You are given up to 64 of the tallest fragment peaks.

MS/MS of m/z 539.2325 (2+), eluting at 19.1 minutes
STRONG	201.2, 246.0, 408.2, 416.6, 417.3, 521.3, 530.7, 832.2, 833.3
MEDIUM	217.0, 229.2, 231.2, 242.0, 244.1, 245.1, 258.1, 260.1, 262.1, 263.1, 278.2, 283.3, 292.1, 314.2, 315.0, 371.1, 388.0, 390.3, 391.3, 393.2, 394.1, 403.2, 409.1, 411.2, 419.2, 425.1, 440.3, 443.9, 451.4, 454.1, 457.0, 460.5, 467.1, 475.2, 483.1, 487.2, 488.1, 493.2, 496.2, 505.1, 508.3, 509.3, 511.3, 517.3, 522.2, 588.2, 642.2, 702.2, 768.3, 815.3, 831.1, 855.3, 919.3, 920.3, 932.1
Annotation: b3 (246.0) | y6 (832.2) | y6^2 (416.6) | y4 (588.2) | y3 (425.1) | y2 (262.1) | y7 (919.3)
Possible peptides:
* SASPM(+15.99)YYDK, probability 0.98
Molecular formula: C47H68N10O17S | Calculated mass: 1076.4485 Da | Bond coverage: 5 of 8 | Protein's organism: Bacillus subtilis | Order not shown by the fragments: S1-A2, P4-M5, D8-K9

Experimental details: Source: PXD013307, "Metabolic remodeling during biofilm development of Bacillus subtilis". Organism: Bacillus subtilis subsp. subtilis NCIB 3610 = ATCC 6051 = DSM 10. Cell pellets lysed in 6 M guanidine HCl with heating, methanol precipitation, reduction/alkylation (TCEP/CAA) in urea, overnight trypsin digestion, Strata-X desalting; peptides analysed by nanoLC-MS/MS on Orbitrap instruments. Recorded for this sample: strain: NCIB 3610; material: pellicle biofilm cells; time: 28 h. Proteins were cut into peptides with trypsin. Peptide fragmentation: HCD. Fragments were measured at unit resolution, so match them within 0.5 m/z.